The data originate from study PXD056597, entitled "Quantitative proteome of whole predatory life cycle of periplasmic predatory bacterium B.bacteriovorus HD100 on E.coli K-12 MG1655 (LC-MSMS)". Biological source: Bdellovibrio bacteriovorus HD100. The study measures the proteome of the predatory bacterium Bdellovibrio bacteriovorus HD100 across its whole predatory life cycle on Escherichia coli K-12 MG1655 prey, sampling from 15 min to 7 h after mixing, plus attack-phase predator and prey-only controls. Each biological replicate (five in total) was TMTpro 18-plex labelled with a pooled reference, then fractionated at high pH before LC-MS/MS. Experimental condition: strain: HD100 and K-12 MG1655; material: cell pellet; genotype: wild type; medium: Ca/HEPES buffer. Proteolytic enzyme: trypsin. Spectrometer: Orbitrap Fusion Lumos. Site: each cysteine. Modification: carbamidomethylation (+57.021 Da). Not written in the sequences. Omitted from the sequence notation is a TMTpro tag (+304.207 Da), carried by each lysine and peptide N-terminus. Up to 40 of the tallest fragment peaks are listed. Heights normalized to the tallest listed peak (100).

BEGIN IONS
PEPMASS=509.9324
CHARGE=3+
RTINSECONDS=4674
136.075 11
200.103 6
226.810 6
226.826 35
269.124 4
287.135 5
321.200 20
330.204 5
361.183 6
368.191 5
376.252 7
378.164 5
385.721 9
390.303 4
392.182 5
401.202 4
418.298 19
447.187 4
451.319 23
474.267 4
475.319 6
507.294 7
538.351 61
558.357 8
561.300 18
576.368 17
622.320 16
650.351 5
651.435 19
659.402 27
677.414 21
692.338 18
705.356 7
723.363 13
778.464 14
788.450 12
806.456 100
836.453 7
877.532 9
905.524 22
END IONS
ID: AMDTLMSLGER
Certainty: very high, 99%
Modified residues: only the fixed ones
Elemental formula: C57[13C]7H111N15[15N]2O21S2
Calculated monoisotopic mass: 1526.7757 Da
Error: -0.2 ppm
Intensity explained: 18%
Bonds covered: 8 of 10
Protein: Aspartokinase (lysC, Q6MRF3)
Position in protein: 114-124
Species: Bdellovibrio bacteriovorus
Fragment assignments: y2-NH3+ at 287.135, y3+ at 361.183, b1+ at 376.252, y4+ at 474.267, b2+ at 507.294, y5+ at 561.300, b3+ at 622.320, y6+ at 692.338, b4-H2O+ at 705.356, b4+ at 723.363, b5+ at 836.453